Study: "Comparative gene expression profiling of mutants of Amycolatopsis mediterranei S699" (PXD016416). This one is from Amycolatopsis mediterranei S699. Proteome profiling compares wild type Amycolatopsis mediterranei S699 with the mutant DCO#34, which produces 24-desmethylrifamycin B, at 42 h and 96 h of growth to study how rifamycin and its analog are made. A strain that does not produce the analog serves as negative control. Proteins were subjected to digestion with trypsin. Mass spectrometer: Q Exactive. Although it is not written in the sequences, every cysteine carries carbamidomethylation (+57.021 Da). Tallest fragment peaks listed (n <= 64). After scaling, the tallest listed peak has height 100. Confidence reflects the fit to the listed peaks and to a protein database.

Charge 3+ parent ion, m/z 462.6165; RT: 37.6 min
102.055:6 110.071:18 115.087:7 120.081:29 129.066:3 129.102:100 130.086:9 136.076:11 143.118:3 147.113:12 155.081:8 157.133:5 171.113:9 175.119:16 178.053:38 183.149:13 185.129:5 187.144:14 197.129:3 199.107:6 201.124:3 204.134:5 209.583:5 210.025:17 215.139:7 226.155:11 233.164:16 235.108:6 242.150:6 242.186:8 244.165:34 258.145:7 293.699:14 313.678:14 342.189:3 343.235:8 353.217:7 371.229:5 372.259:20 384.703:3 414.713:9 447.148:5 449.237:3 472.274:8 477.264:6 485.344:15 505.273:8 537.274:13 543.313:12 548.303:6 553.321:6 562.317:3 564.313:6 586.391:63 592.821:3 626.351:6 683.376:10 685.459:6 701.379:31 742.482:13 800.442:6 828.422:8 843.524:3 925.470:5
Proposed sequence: KIETATGVTLKPK
Chance of being right: 99%
Could also be: -
Mods: none
Molecular formula: C62H112N16O19
Calculated monoisotopic mass: 1384.8290 Da
Mass error: -0.9 ppm
Protein: Molybdate ABC transporter periplasmic protein (RAM_43695, A0A9R0P6G8)
Measured neutral mass: 1384.828 Da
Order not shown by the fragments: K1-I2
Peak identities: 102.055 imm E, 129.102 y1-H2O, 130.086 y1-NH3, 147.113 y1, 187.144 internal TL-CO, 197.129 internal TL-H2O, 201.124 internal VT, 215.139 internal TL, 226.155 y2-H2O, 242.186 b2, 244.165 y2, 258.145 internal TGV, 293.699 y5^2+, 313.678 b6-H2O^2+, 342.189 b7-H2O^2+, 343.235 y6^2+, 353.217 b3-H2O, 371.229 b3, 372.259 y3, 472.274 b4, 485.344 y4, 543.313 b5, 564.313 y11-NH3^2+, 586.391 y5, 626.351 b6-H2O, 683.376 b7-H2O, 685.459 y6, 701.379 b7, 742.482 y7, 800.442 b8, 843.524 y8